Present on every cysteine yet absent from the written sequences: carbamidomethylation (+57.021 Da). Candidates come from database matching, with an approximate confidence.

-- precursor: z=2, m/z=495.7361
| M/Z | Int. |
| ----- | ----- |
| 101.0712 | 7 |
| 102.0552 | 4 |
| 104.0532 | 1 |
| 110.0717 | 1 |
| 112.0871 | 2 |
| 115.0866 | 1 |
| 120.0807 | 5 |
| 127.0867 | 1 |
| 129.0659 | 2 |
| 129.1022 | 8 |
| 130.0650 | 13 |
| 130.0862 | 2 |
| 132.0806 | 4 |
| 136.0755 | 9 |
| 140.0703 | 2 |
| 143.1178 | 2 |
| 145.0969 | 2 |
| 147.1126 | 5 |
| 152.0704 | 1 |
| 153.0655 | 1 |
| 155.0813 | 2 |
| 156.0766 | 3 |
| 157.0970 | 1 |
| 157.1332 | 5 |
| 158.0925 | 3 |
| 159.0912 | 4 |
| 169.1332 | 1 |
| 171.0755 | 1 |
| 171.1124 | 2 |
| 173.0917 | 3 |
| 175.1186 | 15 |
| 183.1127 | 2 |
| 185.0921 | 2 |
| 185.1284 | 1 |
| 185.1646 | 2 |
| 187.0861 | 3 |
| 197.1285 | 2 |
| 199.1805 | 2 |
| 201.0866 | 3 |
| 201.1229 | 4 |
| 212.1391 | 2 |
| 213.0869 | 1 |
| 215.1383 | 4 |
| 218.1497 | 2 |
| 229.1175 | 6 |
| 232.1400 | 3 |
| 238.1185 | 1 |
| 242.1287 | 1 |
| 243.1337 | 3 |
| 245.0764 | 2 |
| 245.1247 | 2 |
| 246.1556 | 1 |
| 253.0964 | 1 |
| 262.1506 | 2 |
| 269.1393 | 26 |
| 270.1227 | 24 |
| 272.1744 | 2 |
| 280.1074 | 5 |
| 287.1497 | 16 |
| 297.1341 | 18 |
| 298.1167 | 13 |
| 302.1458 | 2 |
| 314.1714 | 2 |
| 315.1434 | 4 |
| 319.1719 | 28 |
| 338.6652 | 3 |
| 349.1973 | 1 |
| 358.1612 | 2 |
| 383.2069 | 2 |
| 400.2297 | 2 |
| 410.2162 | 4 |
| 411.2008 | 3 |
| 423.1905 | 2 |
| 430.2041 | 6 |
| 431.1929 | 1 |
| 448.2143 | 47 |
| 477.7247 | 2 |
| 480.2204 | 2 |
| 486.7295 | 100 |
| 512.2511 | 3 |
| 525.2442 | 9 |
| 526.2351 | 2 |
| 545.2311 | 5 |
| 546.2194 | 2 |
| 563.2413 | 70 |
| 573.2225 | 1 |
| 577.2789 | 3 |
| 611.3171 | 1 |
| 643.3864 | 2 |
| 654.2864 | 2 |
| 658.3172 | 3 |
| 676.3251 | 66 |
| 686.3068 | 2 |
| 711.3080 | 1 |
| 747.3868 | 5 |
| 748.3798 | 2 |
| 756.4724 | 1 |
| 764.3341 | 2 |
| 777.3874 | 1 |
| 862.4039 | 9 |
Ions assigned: [(101.0712, "a1+"), (102.0552, "immonium E"), (112.0871, "immonium R-NH3"), (158.0925, "y1-NH3+"), (159.0912, "immonium W"), (175.1186, "y1+"), (201.1229, "internal-LD-CO"), (229.1175, "internal-LD"), (245.0764, "internal-DE"), (245.1247, "y2-NH3+"), (262.1506, "y2+"), (287.1497, "a2+"), (297.1341, "b2-H2O+"), (298.1167, "b2-NH3+"), (302.1458, "y3-NH3+"), (315.1434, "b2+"), (319.1719, "y3+"), (338.6652, "y6++"), (358.1612, "internal-LDE"), (400.2297, "a3+"), (410.2162, "b3-H2O+"), (411.2008, "b3-NH3+"), (423.1905, "y7-NH3++"), (430.2041, "y4-H2O+"), (448.2143, "y4+"), (486.7295, "prec-H2O++"), (525.2442, "b4-H2O+"), (545.2311, "y5-H2O+"), (546.2194, "y5-NH3+"), (563.2413, "y5+"), (654.2864, "b5-H2O+"), (658.3172, "y6-H2O+"), (676.3251, "y6+"), (711.3080, "b6-H2O+"), (862.4039, "y7+")]
Proposed peptide: QWLDEGSR - 0.99
Modified residues: none
Chemical formula: C42H63N13O15
Calculated monoisotopic mass: 989.4567 Da
Precursor mass error: +1.0 ppm
Matched intensity: 69%
Backbone bonds with an ion: 7 of 7
From protein: glutamate synthase (ferredoxin) (AXG93_3217s1470, A0A176VWF3)
Location: 548-555
Neutral mass: 989.458 Da

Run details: This sample is of Marchantia polymorpha origin. Sample details: run type: fraction series; material: thallus with rhizoids; pooled conditions: Tak-1, Tak-2, Mpfer-1, Mpmri-1; extract: strong cation exchange fractionation; fraction: SCX fraction 7. Proteins were digested with trypsin. Which instrument and fragmentation? Q Exactive Plus and HCD.